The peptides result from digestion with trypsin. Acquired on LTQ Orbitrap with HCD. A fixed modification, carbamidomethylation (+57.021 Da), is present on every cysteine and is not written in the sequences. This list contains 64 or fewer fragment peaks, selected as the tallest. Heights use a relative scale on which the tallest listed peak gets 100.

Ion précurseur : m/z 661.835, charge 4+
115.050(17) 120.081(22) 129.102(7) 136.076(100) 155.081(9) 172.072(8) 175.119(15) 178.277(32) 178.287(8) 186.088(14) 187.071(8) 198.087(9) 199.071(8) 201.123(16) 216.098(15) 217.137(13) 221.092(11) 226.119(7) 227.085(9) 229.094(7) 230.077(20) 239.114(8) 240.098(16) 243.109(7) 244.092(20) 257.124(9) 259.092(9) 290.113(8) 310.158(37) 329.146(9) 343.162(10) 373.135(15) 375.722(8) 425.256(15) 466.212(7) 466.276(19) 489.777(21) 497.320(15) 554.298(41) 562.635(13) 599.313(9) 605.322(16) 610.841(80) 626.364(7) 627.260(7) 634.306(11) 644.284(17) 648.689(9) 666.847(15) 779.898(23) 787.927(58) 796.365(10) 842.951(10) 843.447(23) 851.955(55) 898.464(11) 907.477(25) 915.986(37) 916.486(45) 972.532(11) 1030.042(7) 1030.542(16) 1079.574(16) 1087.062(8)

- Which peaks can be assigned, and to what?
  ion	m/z
y1	175.119
y4	466.276
y6^2+	375.722
y7^2+	425.256
y8^2+	489.777
y9^2+	554.298
y10^2+	610.841
y11^2+	787.927
y12^2+	851.955
y13^2+	915.986
y14^2+	972.532
y14^3+	648.689
y15^2+	1030.042
y16^2+	1087.062
b2	115.050
b3	244.092
b4	373.135
y12-H2O^2+	842.951
y12-NH3^2+	843.447
y13-NH3^2+	907.477
a3	216.098
GE internal	187.071
QP internal	226.119
ND internal	230.077
QQ internal	257.124
EE internal	259.092
VND internal	329.146
EVN internal	343.162
y13^2+ isotope	916.486
y15^2+ isotope	1030.542

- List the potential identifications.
  GGEEVNDLQQK[+226.0776]LEEVRQPPPR
Chance of being right: 0.90

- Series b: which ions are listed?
  b2, b3 and b4.